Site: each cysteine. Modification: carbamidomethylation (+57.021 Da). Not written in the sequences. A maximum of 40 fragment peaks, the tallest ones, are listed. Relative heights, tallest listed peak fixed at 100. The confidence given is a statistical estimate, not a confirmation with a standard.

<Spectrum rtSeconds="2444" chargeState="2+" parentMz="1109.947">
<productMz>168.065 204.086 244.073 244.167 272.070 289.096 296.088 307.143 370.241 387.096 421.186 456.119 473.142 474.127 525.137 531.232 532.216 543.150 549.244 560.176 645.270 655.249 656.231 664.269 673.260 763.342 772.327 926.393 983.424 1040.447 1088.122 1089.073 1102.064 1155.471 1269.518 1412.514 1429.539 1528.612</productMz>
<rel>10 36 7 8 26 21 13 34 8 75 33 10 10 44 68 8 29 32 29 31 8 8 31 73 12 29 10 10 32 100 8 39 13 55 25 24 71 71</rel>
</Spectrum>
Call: QCDSSIVCNN[+0.9840]GGYVDQNCK, probability 98%
PTMs: deamidation on N10
Molecular formula: C86H135N27O36S3
Theoretical neutral mass: 2217.8725 Da
Share of listed intensity explained: 73%
Backbone bonds with an ion: 12 of 18
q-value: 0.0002
Residues whose order the peaks leave open: Q1-C2, D3-I6, G12-Y13, C18-K19
Assignments: 1040.45 (y9) | 387.10 (b3-NH3) | 664.27 (y5) | 1429.54 (y12) | 1528.61 (y13) | 1155.47 (y10) | 474.13 (b4-NH3) | 307.14 (y2) | 421.19 (y3) | 983.42 (y8) | 560.18 (b5-H2O) | 763.34 (y6) | 549.24 (y4) | 532.22 (y4-NH3) | 272.07 (b2-NH3) | 1269.52 (y11) | 1412.51 (y12-NH3) | 289.10 (b2) | 673.26 (b6-H2O) | 473.14 (b4-H2O) | 772.33 (b7-H2O) | 531.23 (y4-H2O)

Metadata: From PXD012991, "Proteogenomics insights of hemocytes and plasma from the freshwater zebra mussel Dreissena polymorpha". Sample: Dreissena polymorpha. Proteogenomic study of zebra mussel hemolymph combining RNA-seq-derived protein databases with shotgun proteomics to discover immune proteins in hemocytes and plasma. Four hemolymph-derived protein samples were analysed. Enzyme used for proteolysis: trypsin. The peptides were measured on Q Exactive.